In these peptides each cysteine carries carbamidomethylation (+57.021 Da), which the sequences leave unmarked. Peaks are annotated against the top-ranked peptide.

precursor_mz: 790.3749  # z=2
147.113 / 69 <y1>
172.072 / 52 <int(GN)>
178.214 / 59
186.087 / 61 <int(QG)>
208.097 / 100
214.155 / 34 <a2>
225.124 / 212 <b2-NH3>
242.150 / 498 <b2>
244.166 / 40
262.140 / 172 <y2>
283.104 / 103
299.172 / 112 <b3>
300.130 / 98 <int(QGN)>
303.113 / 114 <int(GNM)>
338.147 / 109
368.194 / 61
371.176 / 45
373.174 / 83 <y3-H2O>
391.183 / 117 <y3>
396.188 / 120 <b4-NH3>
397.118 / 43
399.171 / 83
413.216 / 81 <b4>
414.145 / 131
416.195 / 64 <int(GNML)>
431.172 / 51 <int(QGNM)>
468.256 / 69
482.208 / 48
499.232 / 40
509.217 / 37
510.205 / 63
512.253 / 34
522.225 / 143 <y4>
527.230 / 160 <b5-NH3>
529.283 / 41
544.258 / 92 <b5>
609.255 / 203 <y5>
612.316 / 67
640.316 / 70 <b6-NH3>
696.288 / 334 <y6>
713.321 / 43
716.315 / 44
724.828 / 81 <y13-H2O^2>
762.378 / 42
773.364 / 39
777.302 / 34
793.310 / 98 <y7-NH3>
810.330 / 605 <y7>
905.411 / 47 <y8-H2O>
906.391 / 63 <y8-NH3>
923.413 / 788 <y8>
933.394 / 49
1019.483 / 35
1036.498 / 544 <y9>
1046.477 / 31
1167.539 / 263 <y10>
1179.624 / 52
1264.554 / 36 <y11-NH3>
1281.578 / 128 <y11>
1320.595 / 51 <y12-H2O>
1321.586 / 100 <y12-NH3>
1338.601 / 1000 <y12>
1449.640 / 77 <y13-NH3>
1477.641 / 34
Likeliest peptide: LQGNMLLNSSMEDK (confidence 0.99)
Mods: none
Mass error: -1.9 ppm
From protein: Ermin (ERMN, Q8TAM6)
Protein's organism: Homo sapiens
Order taken from the database: L1-Q2

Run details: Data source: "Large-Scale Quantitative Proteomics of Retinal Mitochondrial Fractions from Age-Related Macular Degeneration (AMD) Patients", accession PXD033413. Species: Homo sapiens. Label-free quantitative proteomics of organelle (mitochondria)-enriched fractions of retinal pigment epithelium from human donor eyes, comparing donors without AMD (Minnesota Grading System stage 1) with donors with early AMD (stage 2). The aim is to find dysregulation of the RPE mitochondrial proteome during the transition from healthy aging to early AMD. Recorded for this sample: material: retinal pigment epithelium, organelle-enriched fraction; clinical group: no AMD (Minnesota Grading System stage 1). Enzymatic digestion was performed using trypsin. The mass spectrometer used for acquisition was Orbitrap Fusion Lumos.